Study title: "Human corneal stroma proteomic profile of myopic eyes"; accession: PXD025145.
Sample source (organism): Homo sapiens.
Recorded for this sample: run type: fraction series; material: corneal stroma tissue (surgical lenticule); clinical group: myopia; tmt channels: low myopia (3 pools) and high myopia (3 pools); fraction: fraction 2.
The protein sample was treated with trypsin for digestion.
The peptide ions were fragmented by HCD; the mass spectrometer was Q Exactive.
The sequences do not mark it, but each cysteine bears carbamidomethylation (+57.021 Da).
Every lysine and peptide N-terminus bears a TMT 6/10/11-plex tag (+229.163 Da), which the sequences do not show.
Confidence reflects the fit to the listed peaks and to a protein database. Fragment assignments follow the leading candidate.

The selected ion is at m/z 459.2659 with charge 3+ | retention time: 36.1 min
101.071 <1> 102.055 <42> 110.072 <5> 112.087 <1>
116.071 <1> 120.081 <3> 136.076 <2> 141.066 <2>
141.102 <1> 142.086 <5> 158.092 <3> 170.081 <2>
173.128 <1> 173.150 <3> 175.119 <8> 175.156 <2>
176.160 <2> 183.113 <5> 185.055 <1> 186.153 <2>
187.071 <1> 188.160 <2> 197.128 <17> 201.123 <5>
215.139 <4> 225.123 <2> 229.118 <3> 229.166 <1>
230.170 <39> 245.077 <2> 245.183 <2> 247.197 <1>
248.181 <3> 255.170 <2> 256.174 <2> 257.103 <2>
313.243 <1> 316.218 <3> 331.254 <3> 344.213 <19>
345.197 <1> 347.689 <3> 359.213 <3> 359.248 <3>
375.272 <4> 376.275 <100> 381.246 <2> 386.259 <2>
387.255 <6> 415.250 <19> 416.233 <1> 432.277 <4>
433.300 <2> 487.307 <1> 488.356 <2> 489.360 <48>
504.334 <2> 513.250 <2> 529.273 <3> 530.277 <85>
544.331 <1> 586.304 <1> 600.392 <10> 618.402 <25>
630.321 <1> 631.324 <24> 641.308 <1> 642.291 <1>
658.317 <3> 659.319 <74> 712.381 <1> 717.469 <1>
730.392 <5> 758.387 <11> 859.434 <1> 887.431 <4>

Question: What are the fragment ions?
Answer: 376.275 = y1, 530.277 = b3, 659.319 = b4, 489.360 = y2, 102.055 = imm. E, 230.170 = tag ion, 618.402 = y3, 631.324 = a4, 344.213 = b1, 415.250 = b2, 758.387 = b5, 600.392 = y3-H2O, 387.255 = a2, 730.392 = a5, 201.123 = internal EV-CO, 887.431 = b6, 229.118 = internal EV, 316.218 = a1, 359.248 = y1-NH3, 513.250 = b3-NH3, 245.183 = y2^2+, 245.077 = internal DE, 859.434 = a6, 641.308 = b4-H2O, 642.291 = b4-NH3, 717.469 = y4, 187.071 = internal AD

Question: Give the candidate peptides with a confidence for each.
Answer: NADEVELK, probability 99%